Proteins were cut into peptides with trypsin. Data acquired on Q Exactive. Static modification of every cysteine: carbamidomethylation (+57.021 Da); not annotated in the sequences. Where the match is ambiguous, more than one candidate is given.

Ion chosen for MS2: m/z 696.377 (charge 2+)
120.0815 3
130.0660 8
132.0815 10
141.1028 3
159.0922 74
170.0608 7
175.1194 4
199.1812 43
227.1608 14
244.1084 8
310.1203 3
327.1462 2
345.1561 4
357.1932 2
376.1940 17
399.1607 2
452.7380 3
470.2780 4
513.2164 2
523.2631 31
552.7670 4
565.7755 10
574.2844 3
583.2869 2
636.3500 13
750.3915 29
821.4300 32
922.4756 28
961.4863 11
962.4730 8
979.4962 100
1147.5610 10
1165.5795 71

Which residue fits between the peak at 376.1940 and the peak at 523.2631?
Gap 147.0691: phenylalanine (F), residue mass 147.0684.

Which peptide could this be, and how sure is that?
#1 LLWGTANLFSNR | 0.99

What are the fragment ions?
175.1194: y1; 376.1940: y3; 523.2631: y4; 636.3500: y5; 750.3915: y6; 821.4300: y7; 922.4756: y8; 979.4962: y9; 1165.5795: y10; 583.2869: y10^2; 470.2780: b4; 452.7380: y8-H2O^2; 961.4863: y9-H2O; 962.4730: y9-NH3; 1147.5610: y10-H2O; 574.2844: y10-H2O^2; 199.1812: a2; 244.1084: int WG; 327.1462: int WGT-H2O; 345.1561: int WGT; 357.1932: int LWG; 120.0815: F immonium; 159.0922: W immonium

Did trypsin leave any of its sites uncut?
There are none.

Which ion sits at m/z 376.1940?
The signal at m/z 376.1940 corresponds to y3, namely the last 3 residues (SNR), charge 1+.

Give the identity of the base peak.
m/z 979.4962 corresponds to y9, i.e. the last 9 residues (GTANLFSNR), charge 1+.